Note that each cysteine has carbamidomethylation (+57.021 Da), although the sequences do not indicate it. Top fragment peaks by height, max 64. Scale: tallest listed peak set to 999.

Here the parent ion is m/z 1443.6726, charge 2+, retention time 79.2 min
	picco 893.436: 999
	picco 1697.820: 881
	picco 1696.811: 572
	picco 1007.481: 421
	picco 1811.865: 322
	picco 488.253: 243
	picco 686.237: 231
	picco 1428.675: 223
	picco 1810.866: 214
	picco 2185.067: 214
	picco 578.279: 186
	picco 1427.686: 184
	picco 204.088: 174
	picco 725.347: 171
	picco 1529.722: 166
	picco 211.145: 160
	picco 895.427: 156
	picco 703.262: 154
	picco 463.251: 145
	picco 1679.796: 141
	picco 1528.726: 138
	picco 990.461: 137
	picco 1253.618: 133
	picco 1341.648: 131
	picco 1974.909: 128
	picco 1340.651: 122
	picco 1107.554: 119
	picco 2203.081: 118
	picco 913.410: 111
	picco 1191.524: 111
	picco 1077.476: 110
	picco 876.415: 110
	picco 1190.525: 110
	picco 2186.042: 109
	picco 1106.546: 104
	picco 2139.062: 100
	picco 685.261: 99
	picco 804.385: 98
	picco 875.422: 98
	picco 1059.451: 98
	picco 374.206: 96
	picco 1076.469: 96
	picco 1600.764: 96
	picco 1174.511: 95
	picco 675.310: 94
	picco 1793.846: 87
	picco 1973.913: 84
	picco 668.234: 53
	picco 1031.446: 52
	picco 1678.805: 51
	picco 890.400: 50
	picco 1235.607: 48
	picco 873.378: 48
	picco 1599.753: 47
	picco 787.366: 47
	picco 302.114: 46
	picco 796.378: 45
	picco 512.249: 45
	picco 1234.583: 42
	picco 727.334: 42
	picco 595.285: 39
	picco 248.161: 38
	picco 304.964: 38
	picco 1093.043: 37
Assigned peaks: 248.161 (y2), 463.251 (y4), 578.279 (y5), 725.347 (y6), 796.378 (y7), 893.436 (y8), 1007.481 (y9), 1106.546 (y10), 1253.618 (y11), 1340.651 (y12), 1427.686 (y13), 1528.726 (y14), 1599.753 (y15), 1696.811 (y16), 1810.866 (y17), 1973.913 (y18), 302.114 (b2), 703.262 (b6), 913.410 (b8), 1076.469 (b9), 1190.525 (b10), 875.422 (y8-H2O), 876.415 (y8-NH3), 990.461 (y9-NH3), 1235.607 (y11-H2O), 1678.805 (y16-H2O), 1679.796 (y16-NH3), 1793.846 (y17-NH3), 685.261 (b6-H2O), 686.237 (b6-NH3), 1059.451 (b9-NH3), 211.145 (internal PL), 374.206 (internal PLY), 488.253 (internal NPLY), 1077.476 (b9 iso1), 1107.554 (y10 iso1), 1191.524 (b10 iso1), 1341.648 (y12 iso1), 1529.722 (y14 iso1), 1697.820 (y16 iso1), 1811.865 (y17 iso1), 1974.909 (y18 iso1)
Candidate: WDTEGNPLYNPATSSFVNPAFDNTTK
Match confidence: good
Monoisotopic mass: 2885.3144 Da
Bond coverage: 18 of 25
Residues whose order the peaks leave open: W1-D2, T3-N6, P7-L8, N23-T24, T25-K26

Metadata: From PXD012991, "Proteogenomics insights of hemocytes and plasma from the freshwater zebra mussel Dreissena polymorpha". Sample source (organism): Dreissena polymorpha. Protein cleavage by trypsin. Recorded on Q Exactive.